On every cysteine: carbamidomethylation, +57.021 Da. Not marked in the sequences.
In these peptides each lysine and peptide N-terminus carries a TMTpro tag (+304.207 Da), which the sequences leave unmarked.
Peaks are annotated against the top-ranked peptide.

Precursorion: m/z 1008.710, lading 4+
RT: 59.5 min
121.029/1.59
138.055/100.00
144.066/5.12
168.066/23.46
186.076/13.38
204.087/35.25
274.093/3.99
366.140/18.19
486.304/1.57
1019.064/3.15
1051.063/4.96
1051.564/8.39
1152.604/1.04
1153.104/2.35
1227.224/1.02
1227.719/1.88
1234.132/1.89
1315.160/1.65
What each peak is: no ion series assigned
First choice: unknown
Observed mass: 4030.811 Da

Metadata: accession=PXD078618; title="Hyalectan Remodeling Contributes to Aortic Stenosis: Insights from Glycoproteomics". Species sampled: Homo sapiens. The sample: material: aortic valve leaflet; extract: guanidine HCl extract, glycopeptide enriched (HILIC-Z); multiplexed groups: control valve, noncalcified and calcified regions of diseased valve, pooled reference. The proteins had been digested by trypsin. These are HCD spectra acquired on Orbitrap Ascend.